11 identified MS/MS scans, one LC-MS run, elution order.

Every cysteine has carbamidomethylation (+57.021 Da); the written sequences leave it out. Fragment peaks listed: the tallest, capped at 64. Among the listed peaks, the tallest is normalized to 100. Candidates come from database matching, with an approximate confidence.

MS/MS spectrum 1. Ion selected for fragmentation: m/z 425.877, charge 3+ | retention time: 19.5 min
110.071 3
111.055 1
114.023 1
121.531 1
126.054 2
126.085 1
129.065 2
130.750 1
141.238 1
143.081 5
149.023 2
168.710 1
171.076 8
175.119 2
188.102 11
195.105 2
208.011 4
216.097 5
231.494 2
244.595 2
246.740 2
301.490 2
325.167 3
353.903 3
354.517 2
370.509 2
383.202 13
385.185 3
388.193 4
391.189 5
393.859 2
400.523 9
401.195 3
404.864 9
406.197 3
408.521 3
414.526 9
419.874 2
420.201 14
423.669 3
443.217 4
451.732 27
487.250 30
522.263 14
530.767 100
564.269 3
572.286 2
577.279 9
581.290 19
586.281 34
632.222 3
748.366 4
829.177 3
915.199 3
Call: NTSAHSRPSYR, 99%
Modified residues: none
Share of listed intensity explained: 62%
Bonds covered: 7 of 10
Neutral mass: 1274.609 Da
Peaks accounted for: 530.767 -> y_9^2; 487.250 -> y_8^2; 451.732 -> y_7^2; 581.290 -> y_10^2; 522.263 -> y_4; 420.201 -> precursor-NH3^3; 383.202 -> y_6^2; 188.102 -> a_2; 216.097 -> b_2; 443.217 -> y_7-NH3^2; 748.366 -> y_6-NH3; 110.071 -> immonium H; 325.167 -> y_8^3; 419.874 -> precursor-H2O^3; 572.286 -> y_10-H2O^2; 175.119 -> y_1

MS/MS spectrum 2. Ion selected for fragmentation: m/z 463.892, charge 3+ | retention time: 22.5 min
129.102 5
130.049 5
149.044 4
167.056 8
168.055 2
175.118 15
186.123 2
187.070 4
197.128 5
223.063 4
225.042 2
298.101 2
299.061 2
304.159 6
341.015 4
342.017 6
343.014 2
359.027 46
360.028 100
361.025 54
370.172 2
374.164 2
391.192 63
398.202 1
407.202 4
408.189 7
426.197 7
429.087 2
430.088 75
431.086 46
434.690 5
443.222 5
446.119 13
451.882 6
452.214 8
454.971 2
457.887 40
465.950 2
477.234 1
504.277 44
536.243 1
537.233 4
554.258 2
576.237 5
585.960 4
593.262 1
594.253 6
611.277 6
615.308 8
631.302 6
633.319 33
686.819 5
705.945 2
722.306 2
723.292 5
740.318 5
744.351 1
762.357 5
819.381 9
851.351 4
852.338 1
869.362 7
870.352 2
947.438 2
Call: QGKEQGEEISER, 99%
Modified residues: none
Share of listed intensity explained: 37%
Bonds covered: 9 of 11
Neutral mass: 1388.654 Da
Peaks accounted for: 391.192 -> y_3; 504.277 -> y_4; 457.887 -> precursor-H2O^3; 633.319 -> y_5; 175.118 -> y_1; 819.381 -> y_7; 615.308 -> y_5-H2O; 426.197 -> b_4-NH3; 869.362 -> b_8-NH3; 631.302 -> y_11^2; 611.277 -> b_6-NH3; 304.159 -> y_2; 762.357 -> y_6; 434.690 -> b_8-H2O^2; 740.318 -> b_7-NH3; 443.222 -> b_4; 374.164 -> y_3-NH3; 554.258 -> b_5-NH3; 947.438 -> y_8; 370.172 -> b_7-H2O^2; 744.351 -> y_6-H2O

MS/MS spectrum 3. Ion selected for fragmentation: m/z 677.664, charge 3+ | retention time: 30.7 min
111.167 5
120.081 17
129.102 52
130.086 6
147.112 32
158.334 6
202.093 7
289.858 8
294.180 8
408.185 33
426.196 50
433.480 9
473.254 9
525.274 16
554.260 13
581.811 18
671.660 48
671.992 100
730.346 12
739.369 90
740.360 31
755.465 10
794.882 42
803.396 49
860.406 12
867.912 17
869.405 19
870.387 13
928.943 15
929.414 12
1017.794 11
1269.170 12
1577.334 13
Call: [Gln->pyro-Glu]-QGKEQGEEISERGAGPTFK, 90%
Modified residues: cyclisation to pyroglutamate on the N-terminus
Share of listed intensity explained: 78%
Bonds covered: 7 of 18
Neutral mass: 2029.970 Da
Peaks accounted for: 671.992 -> precursor-NH3^3; 739.369 -> y_14^2; 129.102 -> y_1-H2O; 426.196 -> b_4; 803.396 -> y_15^2; 671.660 -> precursor-H2O^3; 794.882 -> y_15-NH3^2; 408.185 -> b_4-H2O; 147.112 -> y_1; 869.405 -> b_17^2; 581.811 -> y_11^2; 867.912 -> y_16^2; 120.081 -> immonium F; 525.274 -> y_10^2; 554.260 -> b_5; 860.406 -> b_17-H2O^2; 294.180 -> y_2; 130.086 -> y_1-NH3

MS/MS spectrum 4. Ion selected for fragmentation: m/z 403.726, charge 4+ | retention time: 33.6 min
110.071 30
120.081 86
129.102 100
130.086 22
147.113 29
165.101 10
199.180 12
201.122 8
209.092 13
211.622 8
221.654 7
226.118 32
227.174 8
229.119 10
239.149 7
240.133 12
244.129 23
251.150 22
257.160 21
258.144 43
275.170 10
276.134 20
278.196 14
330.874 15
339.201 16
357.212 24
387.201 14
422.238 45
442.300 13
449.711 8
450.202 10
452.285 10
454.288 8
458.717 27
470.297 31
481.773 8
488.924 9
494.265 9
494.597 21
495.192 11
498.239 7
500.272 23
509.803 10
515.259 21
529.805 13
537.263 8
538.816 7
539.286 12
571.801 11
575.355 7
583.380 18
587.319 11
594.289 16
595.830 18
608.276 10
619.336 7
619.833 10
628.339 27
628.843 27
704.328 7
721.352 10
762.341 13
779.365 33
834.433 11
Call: LDKLILHGQGDFQK, 99%
Modified residues: none
Share of listed intensity explained: 78%
Bonds covered: 12 of 13
Neutral mass: 1610.875 Da
Peaks accounted for: 129.102 -> y_1-H2O; 120.081 -> immonium F; 422.238 -> y_3; 258.144 -> y_2-NH3; 779.365 -> y_7; 470.297 -> b_4; 110.071 -> immonium H; 147.113 -> y_1; 628.843 -> y_11^2 13C; 628.339 -> y_11^2; 458.717 -> y_8^2; 357.212 -> b_3; 244.129 -> int. DK; 500.272 -> y_13^3; 130.086 -> y_1-NH3; 251.150 -> int. LH; 515.259 -> y_9^2; 257.160 -> y_2-H2O; 276.134 -> int. FQ; 595.830 -> b_11^2; 583.380 -> b_5; 339.201 -> b_3-H2O; 594.289 -> y_5; 762.341 -> y_7-NH3; 442.300 -> a_4; 529.805 -> b_10-NH3^2; 199.180 -> int. LI-CO; 571.801 -> y_10^2; 587.319 -> b_11-NH3^2; 450.202 -> y_8-NH3^2; 452.285 -> b_4-H2O; 619.833 -> y_11-NH3^2; 229.119 -> b_2; 275.170 -> y_2; 509.803 -> b_9^2; 227.174 -> int. LI; 537.263 -> y_4; 201.122 -> a_2; 211.622 -> y_3^2; 449.711 -> y_8-H2O^2; 704.328 -> y_6-H2O; 619.336 -> y_11-H2O^2

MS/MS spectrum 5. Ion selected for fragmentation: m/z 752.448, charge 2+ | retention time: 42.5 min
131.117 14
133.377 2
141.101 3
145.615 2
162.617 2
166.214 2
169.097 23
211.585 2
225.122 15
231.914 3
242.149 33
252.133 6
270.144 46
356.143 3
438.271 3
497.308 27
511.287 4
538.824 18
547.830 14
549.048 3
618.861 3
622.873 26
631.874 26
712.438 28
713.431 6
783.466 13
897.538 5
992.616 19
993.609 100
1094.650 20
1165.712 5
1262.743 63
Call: LQPATPIAPQ[Deamidated]VVIR, 90%
Modified residues: deamidation on Q10
Share of listed intensity explained: 86%
Bonds covered: 5 of 13
Neutral mass: 1502.881 Da
Peaks accounted for: 993.609 -> y_9; 1262.743 -> y_12; 270.144 -> int. PAT; 242.149 -> b_2; 712.438 -> y_6; 497.308 -> y_9^2; 622.873 -> y_12-H2O^2; 631.874 -> y_12^2; 169.097 -> int. PA; 1094.650 -> y_10; 538.824 -> y_10-H2O^2; 225.122 -> b_2-NH3; 547.830 -> y_10^2; 783.466 -> y_7; 252.133 -> int. PAT-H2O; 511.287 -> b_5; 141.101 -> int. PA-CO

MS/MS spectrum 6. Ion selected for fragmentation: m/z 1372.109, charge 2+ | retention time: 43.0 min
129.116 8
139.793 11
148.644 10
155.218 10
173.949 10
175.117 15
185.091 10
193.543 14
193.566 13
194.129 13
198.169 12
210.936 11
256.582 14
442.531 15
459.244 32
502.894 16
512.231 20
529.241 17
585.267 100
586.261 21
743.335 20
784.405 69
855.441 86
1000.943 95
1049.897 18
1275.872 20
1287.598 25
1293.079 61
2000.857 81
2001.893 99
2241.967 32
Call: ASPSWVDPEGETAESTEDAPLDFHR, 90%
Modified residues: none
Share of listed intensity explained: 62%
Bonds covered: 8 of 24
Neutral mass: 2742.203 Da
Peaks accounted for: 585.267 -> int. PSWVD; 1000.943 -> y_18^2; 855.441 -> y_7; 2000.857 -> y_18; 784.405 -> y_6; 1293.079 -> y_23^2; 459.244 -> y_3; 1287.598 -> y_11; 743.335 -> b_7; 529.241 -> b_5; 175.117 -> y_1; 185.091 -> int. SP

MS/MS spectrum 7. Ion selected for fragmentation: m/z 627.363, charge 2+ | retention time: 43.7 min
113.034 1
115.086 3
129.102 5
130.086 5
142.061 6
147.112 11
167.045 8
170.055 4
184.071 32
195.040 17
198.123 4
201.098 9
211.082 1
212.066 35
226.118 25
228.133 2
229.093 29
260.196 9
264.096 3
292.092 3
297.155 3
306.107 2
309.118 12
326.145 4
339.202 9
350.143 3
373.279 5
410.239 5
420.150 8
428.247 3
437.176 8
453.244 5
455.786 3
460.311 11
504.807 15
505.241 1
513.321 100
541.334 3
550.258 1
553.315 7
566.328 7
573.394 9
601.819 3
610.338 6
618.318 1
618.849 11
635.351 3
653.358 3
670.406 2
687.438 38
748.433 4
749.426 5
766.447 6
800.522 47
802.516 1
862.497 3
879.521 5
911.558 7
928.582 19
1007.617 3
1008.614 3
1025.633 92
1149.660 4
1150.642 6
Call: NNPQINLSLLK, 99%
Modified residues: none
Share of listed intensity explained: 78%
Bonds covered: 9 of 10
Neutral mass: 1252.711 Da
Peaks accounted for: 513.321 -> y_9^2; 1025.633 -> y_9; 800.522 -> y_7; 687.438 -> y_6; 212.066 -> b_2-NH3; 229.093 -> b_2; 226.118 -> int. PQ; 928.582 -> y_8; 504.807 -> y_9-NH3^2; 309.118 -> b_3-NH3; 460.311 -> y_4; 618.849 -> precursor-NH3^2; 147.112 -> y_1; 339.202 -> int. PQI; 260.196 -> y_2; 573.394 -> y_5; 201.098 -> a_2; 437.176 -> b_4-NH3; 911.558 -> y_8-NH3; 566.328 -> int. PQINL; 453.244 -> int. NPQI; 130.086 -> y_1-NH3; 373.279 -> y_3; 129.102 -> y_1-H2O; 326.145 -> b_3; 198.123 -> int. PQ-CO; 653.358 -> int. PQINLS; 1008.614 -> y_9-NH3; 428.247 -> int. INLS; 1007.617 -> y_9-H2O; 455.786 -> y_8-H2O^2; 228.133 -> int. IN; 670.406 -> y_6-NH3; 211.082 -> b_2-H2O; 550.258 -> b_5-NH3

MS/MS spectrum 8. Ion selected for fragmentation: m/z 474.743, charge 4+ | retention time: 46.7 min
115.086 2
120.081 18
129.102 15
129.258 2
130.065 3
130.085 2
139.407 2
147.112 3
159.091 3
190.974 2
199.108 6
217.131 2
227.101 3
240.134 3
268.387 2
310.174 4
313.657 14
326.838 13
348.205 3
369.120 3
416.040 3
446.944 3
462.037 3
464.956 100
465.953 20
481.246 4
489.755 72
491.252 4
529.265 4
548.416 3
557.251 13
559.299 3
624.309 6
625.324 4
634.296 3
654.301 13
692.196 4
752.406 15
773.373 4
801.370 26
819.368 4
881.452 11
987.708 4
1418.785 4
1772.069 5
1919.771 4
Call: EMKWPFVPEKWQYK, 90%
Modified residues: none
Share of listed intensity explained: 52%
Bonds covered: 6 of 13
Neutral mass: 1894.943 Da
Peaks accounted for: 489.755 -> y_7^2; 801.370 -> b_6-H2O; 120.081 -> immonium F; 752.406 -> y_5; 129.102 -> y_1-H2O; 654.301 -> b_5-H2O; 557.251 -> b_4-H2O; 326.838 -> y_7^3; 881.452 -> y_6; 624.309 -> y_4; 199.108 -> int. PE-CO; 481.246 -> y_7-NH3^2; 310.174 -> y_2; 159.091 -> immonium W; 559.299 -> int. KWPF; 147.112 -> y_1; 227.101 -> int. PE; 130.085 -> y_1-NH3

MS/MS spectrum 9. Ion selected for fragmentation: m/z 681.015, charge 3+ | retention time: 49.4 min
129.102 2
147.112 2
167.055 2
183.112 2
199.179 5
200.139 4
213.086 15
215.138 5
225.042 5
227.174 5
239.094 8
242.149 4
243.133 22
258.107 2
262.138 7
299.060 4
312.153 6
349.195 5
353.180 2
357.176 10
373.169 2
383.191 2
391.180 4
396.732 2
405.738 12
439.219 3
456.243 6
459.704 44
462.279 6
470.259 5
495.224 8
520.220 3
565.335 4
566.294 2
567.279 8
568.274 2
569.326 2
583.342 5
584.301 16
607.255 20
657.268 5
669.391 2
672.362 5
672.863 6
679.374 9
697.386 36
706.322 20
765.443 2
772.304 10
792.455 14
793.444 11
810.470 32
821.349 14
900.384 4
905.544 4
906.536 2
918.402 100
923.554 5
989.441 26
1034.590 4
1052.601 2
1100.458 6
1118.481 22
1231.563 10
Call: QVLDQLLLEAPDVSEEDK, 99%
Modified residues: none
Share of listed intensity explained: 85%
Bonds covered: 14 of 17
Neutral mass: 2040.023 Da
Peaks accounted for: 918.402 -> y_8; 459.704 -> y_8^2; 697.386 -> b_6; 810.470 -> b_7; 989.441 -> y_9; 243.133 -> int. LE; 1118.481 -> y_10; 706.322 -> y_6; 607.255 -> y_5; 584.301 -> b_5; 213.086 -> int. PD; 821.349 -> y_7; 792.455 -> b_7-H2O; 793.444 -> b_7-NH3; 1231.563 -> y_11; 357.176 -> int. LDQ; 679.374 -> b_6-H2O; 567.279 -> b_5-NH3; 495.224 -> y_9^2; 262.138 -> y_2; 456.243 -> b_4; 312.153 -> int. PDV; 923.554 -> b_8; 470.259 -> int. LDQL; 215.138 -> int. LE-CO; 227.174 -> int. LL; 199.179 -> int. LL-CO; 657.268 -> int. PDVSEE; 200.139 -> a_2; 905.544 -> b_8-H2O; 391.180 -> y_3; 242.149 -> int. QL; 900.384 -> y_8-H2O; 1034.590 -> b_9-H2O; 520.220 -> y_4; 439.219 -> b_4-NH3; 1052.601 -> b_9; 147.112 -> y_1; 566.294 -> b_5-H2O; 129.102 -> y_1-H2O; 669.391 -> a_6; 373.169 -> y_3-H2O; 383.191 -> int. APDV

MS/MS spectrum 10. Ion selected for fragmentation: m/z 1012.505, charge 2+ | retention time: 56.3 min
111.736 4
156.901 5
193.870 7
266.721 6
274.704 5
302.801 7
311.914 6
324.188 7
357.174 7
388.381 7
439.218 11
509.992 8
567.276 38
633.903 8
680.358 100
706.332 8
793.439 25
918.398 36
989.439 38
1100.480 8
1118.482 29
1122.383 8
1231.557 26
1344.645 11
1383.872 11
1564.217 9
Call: [Gln->pyro-Glu]-QVLDQLLLEAPDVSEEDK, 99%
Modified residues: cyclisation to pyroglutamate on the N-terminus
Share of listed intensity explained: 79%
Bonds covered: 9 of 17
Neutral mass: 2022.995 Da
Peaks accounted for: 680.358 -> b_6; 989.439 -> y_9; 567.276 -> b_5; 918.398 -> y_8; 1118.482 -> y_10; 1231.557 -> y_11; 793.439 -> b_7; 439.218 -> b_4; 1344.645 -> y_12; 706.332 -> y_6; 1100.480 -> y_10-H2O; 324.188 -> b_3; 357.174 -> int. LDQ

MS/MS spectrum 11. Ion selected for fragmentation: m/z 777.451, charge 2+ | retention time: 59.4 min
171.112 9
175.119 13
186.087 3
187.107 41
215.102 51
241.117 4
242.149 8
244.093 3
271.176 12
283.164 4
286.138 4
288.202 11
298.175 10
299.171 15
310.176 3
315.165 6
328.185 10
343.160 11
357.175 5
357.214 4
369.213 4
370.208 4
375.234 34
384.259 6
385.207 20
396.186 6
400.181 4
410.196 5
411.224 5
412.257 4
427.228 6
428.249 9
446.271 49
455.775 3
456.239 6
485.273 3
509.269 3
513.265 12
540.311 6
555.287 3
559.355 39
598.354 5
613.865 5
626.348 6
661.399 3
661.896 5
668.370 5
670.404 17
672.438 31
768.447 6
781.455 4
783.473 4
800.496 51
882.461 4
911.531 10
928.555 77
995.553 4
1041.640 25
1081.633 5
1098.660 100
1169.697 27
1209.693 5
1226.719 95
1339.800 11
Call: DVIGAGLQQLLASLR, 99%
Modified residues: none
Share of listed intensity explained: 90%
Bonds covered: 13 of 14
Neutral mass: 1552.887 Da
Peaks accounted for: 1098.660 -> y_10; 1226.719 -> y_12; 928.555 -> y_8; 800.496 -> y_7; 215.102 -> b_2; 446.271 -> y_4; 187.107 -> a_2; 559.355 -> y_5; 375.234 -> y_3; 672.438 -> y_6; 1169.697 -> y_11; 1041.640 -> y_9; 385.207 -> b_4; 670.404 -> y_13^2; 299.171 -> int. GLQ; 175.119 -> y_1; 513.265 -> b_6; 271.176 -> y_2-NH3; 1339.800 -> y_13; 288.202 -> y_2; 911.531 -> y_8-NH3; 328.185 -> b_3; 428.249 -> a_5; 171.112 -> int. IG; 242.149 -> int. LQ; 456.239 -> b_5; 768.447 -> precursor-H2O^2; 626.348 -> b_7; 427.228 -> int. GLQQ; 613.865 -> y_12^2; 1209.693 -> y_12-NH3; 661.896 -> y_13-NH3^2; 598.354 -> a_7; 1081.633 -> y_10-NH3; 882.461 -> b_9; 783.473 -> y_7-NH3; 995.553 -> b_10; 357.214 -> a_4; 370.208 -> int. LQQ; 485.273 -> a_6; 661.399 -> y_13-H2O^2; 455.775 -> y_8-H2O^2; 310.176 -> b_3-H2O; 186.087 -> int. GAG

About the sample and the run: The sample analysed here came from Homo sapiens. For digestion, trypsin was used. Ions fragmented via HCD.